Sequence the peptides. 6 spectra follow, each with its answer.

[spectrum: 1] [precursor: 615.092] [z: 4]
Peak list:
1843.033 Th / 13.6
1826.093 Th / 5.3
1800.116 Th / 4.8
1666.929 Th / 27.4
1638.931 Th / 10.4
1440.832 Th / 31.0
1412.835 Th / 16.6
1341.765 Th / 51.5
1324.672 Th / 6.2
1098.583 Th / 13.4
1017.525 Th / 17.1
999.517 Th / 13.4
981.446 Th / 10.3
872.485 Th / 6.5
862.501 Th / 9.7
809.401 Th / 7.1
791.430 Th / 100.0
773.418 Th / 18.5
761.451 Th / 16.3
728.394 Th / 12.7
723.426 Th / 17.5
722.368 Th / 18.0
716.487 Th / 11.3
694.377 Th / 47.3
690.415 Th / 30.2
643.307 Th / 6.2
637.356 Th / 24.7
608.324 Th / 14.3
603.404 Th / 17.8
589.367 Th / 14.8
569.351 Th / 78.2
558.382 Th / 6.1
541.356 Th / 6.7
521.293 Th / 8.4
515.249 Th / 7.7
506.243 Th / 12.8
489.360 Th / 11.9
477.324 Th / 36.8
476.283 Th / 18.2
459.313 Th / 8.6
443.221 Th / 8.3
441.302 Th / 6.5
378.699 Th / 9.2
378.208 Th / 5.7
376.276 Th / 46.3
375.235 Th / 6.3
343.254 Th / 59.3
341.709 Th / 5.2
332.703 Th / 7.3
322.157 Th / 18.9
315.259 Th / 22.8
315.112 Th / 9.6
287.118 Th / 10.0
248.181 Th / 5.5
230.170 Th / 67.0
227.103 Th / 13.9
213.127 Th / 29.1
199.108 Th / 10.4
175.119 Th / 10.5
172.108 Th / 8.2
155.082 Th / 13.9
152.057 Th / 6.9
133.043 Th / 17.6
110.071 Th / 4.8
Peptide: [TMT6plex]-IPEPGC[Carbamidomethyl]TK[TMT6plex]VPEPGC[Carbamidomethyl]TK[TMT6plex] (firm, 99%)
Theoretical neutral mass: 2456.3376 Da
Order not fixed by the main ion series: P2-E3, P4-G5, C6-K8, P10-E11
Peak labels: 376.276 y1+, 477.324 y2+, 637.356 y3+, 694.377 y4+, 791.430 y5+, 1017.525 y7+, 343.254 b1+, 569.351 b3+, 723.426 b5+, 1341.765 b8+, 1440.832 b9+, 1666.929 b11+, 459.313 y2-H2O+, 773.418 y5-H2O+, 999.517 y7-H2O+, 1098.583 y8-H2O+, 315.259 a1+, 541.356 a3+, 1412.835 a9+, 1638.931 a11+, 155.082 int PG, 199.108 int PE-CO, 227.103 int PE, 315.112 int PGC[Carbamidomethyl], 558.382 int TK[TMT6plex]V, 872.485 int PGC[Carbamidomethyl]TK[TMT6plex]V, 133.043 imm C(cam), 230.170 intact tag

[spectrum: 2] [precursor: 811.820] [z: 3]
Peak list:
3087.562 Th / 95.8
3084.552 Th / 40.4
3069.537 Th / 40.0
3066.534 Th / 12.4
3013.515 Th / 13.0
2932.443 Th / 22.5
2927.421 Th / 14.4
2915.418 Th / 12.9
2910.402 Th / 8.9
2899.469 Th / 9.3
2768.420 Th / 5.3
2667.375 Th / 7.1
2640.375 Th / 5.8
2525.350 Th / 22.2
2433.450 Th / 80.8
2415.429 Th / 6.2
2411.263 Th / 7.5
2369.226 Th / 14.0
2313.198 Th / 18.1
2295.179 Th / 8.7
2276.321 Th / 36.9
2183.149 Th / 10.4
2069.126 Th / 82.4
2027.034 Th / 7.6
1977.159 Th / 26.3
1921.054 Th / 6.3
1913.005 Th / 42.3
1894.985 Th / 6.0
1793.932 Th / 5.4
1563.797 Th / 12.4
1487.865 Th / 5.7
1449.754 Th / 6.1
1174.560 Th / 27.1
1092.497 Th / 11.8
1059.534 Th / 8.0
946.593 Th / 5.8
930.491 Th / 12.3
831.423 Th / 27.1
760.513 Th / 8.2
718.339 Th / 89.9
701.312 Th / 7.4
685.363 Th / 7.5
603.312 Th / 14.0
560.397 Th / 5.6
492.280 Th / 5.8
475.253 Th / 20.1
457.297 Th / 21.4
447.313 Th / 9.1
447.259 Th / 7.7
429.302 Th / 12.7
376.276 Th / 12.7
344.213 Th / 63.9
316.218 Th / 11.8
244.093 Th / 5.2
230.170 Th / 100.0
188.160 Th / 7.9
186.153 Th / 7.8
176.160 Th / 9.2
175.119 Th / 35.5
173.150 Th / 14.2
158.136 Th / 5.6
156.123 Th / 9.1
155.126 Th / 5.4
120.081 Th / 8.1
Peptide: [TMT6plex]-NLPFSVENK[TMT6plex]WSLLAK[TMT6plex] (good, 90%)
Theoretical neutral mass: 2432.4400 Da
Order not fixed by the main ion series: P3-K9, S11-L12
Peak labels: 376.276 y1+, 447.313 y2+, 560.397 y3+, 760.513 y5+, 946.593 y6+, 1977.159 y13+, 344.213 b1+, 457.297 b2+, 1487.865 b9+, 316.218 a1+, 429.302 a2+, 2433.450 p+, 120.081 imm F, 230.170 intact tag

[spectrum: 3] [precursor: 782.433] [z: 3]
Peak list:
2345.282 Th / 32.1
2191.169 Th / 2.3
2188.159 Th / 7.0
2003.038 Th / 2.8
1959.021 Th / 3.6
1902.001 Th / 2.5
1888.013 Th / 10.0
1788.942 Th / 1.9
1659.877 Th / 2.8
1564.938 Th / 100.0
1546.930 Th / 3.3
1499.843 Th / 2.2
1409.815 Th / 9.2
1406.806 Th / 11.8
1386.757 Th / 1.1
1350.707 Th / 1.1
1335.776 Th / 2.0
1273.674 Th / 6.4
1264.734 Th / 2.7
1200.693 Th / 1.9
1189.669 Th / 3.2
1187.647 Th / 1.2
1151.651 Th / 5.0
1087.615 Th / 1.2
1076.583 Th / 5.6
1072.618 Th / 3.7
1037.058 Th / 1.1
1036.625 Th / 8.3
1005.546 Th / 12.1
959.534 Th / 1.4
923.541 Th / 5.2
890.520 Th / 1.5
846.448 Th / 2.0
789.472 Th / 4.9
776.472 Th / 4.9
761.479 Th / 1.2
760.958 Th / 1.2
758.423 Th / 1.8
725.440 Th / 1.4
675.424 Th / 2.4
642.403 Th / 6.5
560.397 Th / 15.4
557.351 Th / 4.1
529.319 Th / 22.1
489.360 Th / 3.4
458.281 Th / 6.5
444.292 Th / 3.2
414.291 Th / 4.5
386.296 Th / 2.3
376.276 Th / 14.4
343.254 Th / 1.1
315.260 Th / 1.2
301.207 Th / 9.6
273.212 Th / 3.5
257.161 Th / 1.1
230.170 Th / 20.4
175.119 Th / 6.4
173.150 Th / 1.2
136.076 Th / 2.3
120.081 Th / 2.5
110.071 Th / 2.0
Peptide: [TMT6plex]-IDVPANRYDLLC[Carbamidomethyl]LEGLVR (firm, 99%)
Theoretical neutral mass: 2344.2776 Da
Order not fixed by the main ion series: P4-A5, N6-R7, L13-E14, L16-V17
Peak labels: 175.119 y1+, 444.292 y4+, 846.448 y7+, 959.534 y8+, 1072.618 y9+, 1187.647 y10+, 1350.707 y11+, 1788.942 y15+, 1888.013 y16+, 2003.038 y17+, 343.254 b1+, 458.281 b2+, 557.351 b3+, 725.440 b5+, 1273.674 b9+, 1386.757 b10+, 1499.843 b11+, 1659.877 b12+, 1902.001 b14+, 1959.021 b15+, 257.161 y2-NH3+, 315.260 a1+, 2345.282 p+, 136.076 imm Y, 230.170 intact tag

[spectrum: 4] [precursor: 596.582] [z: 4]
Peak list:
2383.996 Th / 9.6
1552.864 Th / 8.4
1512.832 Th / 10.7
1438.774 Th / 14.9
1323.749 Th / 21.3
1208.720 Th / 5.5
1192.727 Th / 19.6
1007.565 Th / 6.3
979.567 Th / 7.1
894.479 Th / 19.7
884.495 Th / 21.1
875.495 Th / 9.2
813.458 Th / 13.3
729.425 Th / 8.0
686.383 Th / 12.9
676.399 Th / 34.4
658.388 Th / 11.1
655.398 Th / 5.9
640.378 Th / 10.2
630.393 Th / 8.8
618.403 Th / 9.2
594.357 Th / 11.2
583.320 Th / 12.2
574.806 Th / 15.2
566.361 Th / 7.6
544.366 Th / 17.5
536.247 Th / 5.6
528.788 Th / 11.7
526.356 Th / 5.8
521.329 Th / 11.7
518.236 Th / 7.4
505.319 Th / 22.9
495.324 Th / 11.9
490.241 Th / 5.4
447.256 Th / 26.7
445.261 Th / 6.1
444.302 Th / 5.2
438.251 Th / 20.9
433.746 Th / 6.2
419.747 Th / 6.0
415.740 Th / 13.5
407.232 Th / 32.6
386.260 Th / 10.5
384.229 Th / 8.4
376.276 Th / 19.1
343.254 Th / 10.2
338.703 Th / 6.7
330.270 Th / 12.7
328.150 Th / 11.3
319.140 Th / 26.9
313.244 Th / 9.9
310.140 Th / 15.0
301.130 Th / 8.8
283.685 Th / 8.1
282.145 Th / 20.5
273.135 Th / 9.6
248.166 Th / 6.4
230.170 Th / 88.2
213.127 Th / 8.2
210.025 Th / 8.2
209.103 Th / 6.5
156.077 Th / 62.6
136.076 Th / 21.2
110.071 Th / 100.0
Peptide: [TMT6plex]-ITM[Oxidation]QNLNDRLASYLEK[TMT6plex] (good, 90%)
Theoretical neutral mass: 2382.2983 Da
Order not fixed by the main ion series: M3-N7, R9-Y13
Peak labels: 376.276 y1+, 505.319 y2+, 618.403 y3+, 1208.720 y8+, 1323.749 y9+, 343.254 b1+, 444.302 b2+, 655.398 b4-CH4SO+, 136.076 imm Y, 230.170 intact tag

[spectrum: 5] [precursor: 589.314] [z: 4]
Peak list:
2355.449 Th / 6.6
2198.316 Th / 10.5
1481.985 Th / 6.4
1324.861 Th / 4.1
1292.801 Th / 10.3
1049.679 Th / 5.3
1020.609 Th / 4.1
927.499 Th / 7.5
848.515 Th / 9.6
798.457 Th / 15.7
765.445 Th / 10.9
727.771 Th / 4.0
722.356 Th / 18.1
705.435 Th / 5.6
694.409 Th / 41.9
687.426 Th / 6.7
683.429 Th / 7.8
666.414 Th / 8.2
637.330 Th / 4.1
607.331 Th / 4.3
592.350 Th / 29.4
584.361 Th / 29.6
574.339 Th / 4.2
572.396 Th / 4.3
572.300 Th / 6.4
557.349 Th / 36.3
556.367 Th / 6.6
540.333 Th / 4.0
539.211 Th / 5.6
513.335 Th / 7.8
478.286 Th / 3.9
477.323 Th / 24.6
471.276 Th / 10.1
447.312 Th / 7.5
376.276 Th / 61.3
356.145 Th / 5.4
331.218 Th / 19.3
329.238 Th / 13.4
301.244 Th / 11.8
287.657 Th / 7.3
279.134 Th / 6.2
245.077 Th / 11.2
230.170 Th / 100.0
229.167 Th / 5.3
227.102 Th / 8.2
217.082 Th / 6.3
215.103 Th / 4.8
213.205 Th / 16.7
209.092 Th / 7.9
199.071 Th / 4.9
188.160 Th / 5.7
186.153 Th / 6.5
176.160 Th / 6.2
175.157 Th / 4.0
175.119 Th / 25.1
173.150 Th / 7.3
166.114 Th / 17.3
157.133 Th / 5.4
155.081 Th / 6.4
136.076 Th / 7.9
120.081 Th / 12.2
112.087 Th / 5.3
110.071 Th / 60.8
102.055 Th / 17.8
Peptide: [TMT6plex]-TFEDISEK[TMT6plex]GSLDQDRR (good, 90%)
Theoretical neutral mass: 2353.2279 Da
Order not fixed by the main ion series: I5-D12, Q13-D14
Peak labels: 175.119 y1+, 166.114 y2++, 287.657 y4++, 331.218 b1+, 478.286 b2+, 607.331 b3+, 722.356 b4+, 102.055 imm E, 112.087 imm R-NH3, 120.081 imm F, 230.170 intact tag

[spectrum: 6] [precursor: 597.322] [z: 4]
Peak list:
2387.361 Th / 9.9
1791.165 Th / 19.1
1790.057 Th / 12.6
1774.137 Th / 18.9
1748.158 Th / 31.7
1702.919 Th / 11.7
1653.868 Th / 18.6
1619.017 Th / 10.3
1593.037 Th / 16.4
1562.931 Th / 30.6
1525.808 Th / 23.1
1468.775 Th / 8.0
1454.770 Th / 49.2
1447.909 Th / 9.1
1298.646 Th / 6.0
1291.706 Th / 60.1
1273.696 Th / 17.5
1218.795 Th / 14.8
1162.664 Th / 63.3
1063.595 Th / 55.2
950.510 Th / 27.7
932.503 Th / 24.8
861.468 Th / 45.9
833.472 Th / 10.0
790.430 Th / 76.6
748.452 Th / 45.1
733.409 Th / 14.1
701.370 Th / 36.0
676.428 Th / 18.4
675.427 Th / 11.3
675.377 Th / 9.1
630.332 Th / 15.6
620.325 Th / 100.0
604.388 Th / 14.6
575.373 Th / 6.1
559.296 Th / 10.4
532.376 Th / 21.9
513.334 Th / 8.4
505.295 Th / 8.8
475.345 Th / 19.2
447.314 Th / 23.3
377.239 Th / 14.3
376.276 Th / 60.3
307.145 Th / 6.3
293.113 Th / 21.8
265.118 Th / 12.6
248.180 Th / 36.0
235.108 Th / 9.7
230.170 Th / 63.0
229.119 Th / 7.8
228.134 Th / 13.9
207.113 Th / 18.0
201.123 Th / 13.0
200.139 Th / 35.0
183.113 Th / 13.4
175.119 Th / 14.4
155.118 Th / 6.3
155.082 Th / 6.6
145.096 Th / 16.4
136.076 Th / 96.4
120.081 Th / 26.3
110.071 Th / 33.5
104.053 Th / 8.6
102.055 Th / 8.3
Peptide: [TMT6plex]-FQDLGAAYEVLSDSEK[TMT6plex]R (firm, 99%)
Theoretical neutral mass: 2385.2582 Da
Order not fixed by the main ion series: S12-D13, S14-E15
Peak labels: 175.119 y1+, 532.376 y2+, 748.452 y4+, 950.510 y6+, 1063.595 y7+, 1162.664 y8+, 1291.706 y9+, 1454.770 y10+, 1525.808 y11+, 1653.868 y13+, 377.239 b1+, 505.295 b2+, 620.325 b3+, 733.409 b4+, 790.430 b5+, 861.468 b6+, 932.503 b7+, 1273.696 y9-H2O+, 833.472 a6+, 183.113 int LS-H2O, 201.123 int LS, 207.113 int AY-CO, 229.119 int DL, 235.108 int AY, 265.118 int YE-CO, 293.113 int YE, 102.055 imm E, 120.081 imm F, 136.076 imm Y, 230.170 intact tag

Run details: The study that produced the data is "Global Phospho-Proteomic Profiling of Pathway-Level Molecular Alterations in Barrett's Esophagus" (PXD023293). The sample was prepared from Homo sapiens. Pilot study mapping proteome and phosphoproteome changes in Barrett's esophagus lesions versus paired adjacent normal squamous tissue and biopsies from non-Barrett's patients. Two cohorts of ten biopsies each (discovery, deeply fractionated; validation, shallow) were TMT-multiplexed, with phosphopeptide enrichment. Enzyme used for proteolysis: trypsin. Spectra were acquired on Q Exactive HF-X. Charge deconvolution was applied to those fragments whose charge was readable.